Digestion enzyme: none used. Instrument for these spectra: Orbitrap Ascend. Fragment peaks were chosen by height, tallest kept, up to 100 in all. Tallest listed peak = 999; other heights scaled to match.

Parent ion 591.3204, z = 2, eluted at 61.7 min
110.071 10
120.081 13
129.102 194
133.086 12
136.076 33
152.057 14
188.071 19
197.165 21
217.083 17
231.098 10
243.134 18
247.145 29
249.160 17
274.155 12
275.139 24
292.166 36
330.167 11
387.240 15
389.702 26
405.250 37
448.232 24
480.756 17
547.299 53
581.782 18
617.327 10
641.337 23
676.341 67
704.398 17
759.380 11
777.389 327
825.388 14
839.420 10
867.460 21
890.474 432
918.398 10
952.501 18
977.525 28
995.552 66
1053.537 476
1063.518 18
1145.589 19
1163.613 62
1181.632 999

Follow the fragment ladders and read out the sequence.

The neutral mass calculated from the precursor m/z 591.3204 and charge 2+ is 1180.626 Da.

The y-ion series, read from the C-terminus, with a start of 19.018 (water plus a proton):
y? 448.232: +429.214 = a gap, left open
y? 547.299: +99.067 = V
y? 676.341: +129.042 = E
y? 777.389: +101.048 = T
y? 890.474: +113.085 = L/I
y? 1053.537: +163.063 = Y
Last y ion to whole peptide (MH+): 128.10 = K

Reading from the N-terminal end, the b series starts at a proton (1.007):
b2 292.166: +291.159 = a mass that would fit K + Y
b3 405.250: +113.084 = L/I

The steps fix KYLTEV[gap 429.214], where a mass stands for residues that they leave open. I and L are not distinguished.

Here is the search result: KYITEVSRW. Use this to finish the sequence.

429.214: SRW, 429.212 by calculation
The whole peptide comes to 1180.624 Da, against 1180.626 measured.

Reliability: very high
Fragment ions:
ion	m/z
y3	448.232
y4	547.299
y4²⁺	274.155
y5	676.341
y6	777.389
y7	890.474
y8	1053.537
b2	292.166
b3	405.250
y6-H2O	759.380
b2-NH3	275.139
b3-H2O	387.240
b5-H2O	617.327
b8-NH3²⁺	480.756
p	1181.632
int(TE)	231.098
int(TEV)	330.167
Imm-Y	136.076